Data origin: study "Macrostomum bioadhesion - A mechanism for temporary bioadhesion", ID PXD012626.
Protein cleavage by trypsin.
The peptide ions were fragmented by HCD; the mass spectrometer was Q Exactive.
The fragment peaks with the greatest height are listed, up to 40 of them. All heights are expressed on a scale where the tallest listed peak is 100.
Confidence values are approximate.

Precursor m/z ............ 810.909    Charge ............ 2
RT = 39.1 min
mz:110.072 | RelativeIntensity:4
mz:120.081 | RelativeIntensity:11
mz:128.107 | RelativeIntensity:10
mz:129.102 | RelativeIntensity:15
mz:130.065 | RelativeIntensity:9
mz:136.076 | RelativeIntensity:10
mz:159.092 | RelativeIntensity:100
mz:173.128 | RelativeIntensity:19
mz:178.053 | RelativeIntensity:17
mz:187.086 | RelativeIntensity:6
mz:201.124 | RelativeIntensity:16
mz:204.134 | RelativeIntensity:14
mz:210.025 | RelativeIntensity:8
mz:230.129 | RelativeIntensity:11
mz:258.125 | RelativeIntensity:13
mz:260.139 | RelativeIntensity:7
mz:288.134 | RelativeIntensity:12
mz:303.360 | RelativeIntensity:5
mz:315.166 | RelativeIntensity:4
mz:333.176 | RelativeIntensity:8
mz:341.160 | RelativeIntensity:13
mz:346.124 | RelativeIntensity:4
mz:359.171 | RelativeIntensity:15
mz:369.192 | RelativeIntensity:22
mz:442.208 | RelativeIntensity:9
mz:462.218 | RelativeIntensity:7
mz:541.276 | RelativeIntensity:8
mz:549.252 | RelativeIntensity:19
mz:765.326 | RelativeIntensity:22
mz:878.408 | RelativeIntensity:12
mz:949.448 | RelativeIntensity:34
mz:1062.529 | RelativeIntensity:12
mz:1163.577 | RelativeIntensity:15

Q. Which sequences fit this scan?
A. VTWATIALSESEEGK
Assignment confidence: 99%
Lower-ranked matches: none

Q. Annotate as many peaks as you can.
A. 129.102 (y1-H2O); 159.092 (W immonium); 173.128 (a2); 201.124 (b2); 204.134 (y2); 230.129 (int(WA-CO)); 258.125 (int(WA)); 260.139 (int(TW-CO)); 288.134 (int(TW)); 315.166 (y3-H2O); 333.176 (y3); 341.160 (int(TWA-H2O)); 346.124 (int(ESE)); 359.171 (int(TWA)); 369.192 (b3-H2O); 462.218 (y4); 541.276 (b5-H2O); 549.252 (y5); 765.326 (y7); 878.408 (y8); 949.448 (y9); 1062.529 (y10); 1163.577 (y11)

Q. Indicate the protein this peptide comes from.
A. GON domain-containing protein (A0A1I8G1P9), residues 3881 to 3895 (shared; other genes: 1).

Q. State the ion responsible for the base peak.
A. m/z 159.092 is identified as W immonium, representing the immonium ion of tryptophan.